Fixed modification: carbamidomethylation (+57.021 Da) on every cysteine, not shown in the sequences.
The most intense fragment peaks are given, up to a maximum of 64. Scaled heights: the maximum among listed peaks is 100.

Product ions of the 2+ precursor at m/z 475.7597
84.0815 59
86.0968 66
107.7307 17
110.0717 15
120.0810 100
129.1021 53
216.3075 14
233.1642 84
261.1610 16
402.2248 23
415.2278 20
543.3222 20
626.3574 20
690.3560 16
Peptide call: FLM(+15.99)KGPNK
Estimated probability: 0.99
Modified residues: oxidation on M3
Monoisotopic mass: 949.5055 Da
Share of listed intensity explained: 91%
Cleavages seen: 5 of 7
Precursor neutral mass: 949.505 Da
Residues the ladder does not order: G5-P6, N7-K8
Identified fragments: F immonium (120.0810), a2 (233.1642), L/I immonium (86.0968), K-NH3 immonium (84.0815), y1-H2O (129.1021), y7^2+ (402.2248), y4 (415.2278), y6-CH4SO (626.3574), y5 (543.3222), b6 (690.3560), b2 (261.1610)

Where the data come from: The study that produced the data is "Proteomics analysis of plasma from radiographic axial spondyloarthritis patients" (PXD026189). organism=Homo sapiens. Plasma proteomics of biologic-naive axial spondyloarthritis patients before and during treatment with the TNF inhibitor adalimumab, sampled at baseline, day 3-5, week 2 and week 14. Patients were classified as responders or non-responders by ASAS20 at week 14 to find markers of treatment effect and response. Experimental condition: material: depleted plasma; treatment: adalimumab; clinical group: axial spondyloarthritis, non-responder. Enzyme used for proteolysis: trypsin. Run on Q Exactive HF.